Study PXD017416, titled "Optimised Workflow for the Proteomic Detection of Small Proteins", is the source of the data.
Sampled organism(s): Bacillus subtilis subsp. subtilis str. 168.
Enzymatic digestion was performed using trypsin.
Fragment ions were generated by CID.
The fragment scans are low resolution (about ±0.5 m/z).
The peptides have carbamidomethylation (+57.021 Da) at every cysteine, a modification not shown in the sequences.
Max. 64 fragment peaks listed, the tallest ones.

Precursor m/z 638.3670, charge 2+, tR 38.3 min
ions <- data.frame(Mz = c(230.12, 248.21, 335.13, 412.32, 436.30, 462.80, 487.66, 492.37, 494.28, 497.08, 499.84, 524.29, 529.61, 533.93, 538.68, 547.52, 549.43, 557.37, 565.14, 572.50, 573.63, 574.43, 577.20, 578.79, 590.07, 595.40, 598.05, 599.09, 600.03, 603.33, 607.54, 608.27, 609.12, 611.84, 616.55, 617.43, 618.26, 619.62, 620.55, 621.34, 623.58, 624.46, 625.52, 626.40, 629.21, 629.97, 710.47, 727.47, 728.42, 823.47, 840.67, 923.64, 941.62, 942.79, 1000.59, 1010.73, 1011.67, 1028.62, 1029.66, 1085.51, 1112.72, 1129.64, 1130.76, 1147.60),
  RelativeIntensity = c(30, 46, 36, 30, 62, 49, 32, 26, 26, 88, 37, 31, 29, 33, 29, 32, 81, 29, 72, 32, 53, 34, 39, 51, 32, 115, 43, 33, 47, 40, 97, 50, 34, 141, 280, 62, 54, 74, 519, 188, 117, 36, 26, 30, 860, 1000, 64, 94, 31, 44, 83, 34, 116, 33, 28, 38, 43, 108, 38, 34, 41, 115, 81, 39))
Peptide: QTIRVELTSTK (prob. 99%)
PTMs: none
Formula: C54H98N16O19
Share of listed intensity explained: 34%
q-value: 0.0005
Species: Bacillus subtilis
Order not fixed by the main ion series: Q1-T2, I3-E6
Interpreted peaks: 230.12 b2, 248.21 y2, 335.13 y3, 436.30 y4, 549.43 y5, 629.21 prec-H2O²⁺, 710.47 b6-NH3, 727.47 b6, 728.42 b6 13C, 823.47 b7-NH3, 840.67 b7, 923.64 b8-H2O, 941.62 b8, 942.79 b8 13C, 1000.59 a9, 1011.67 b9-NH3, 1028.62 b9, 1112.72 b10-NH3, 1129.64 b10, 1130.76 b10 13C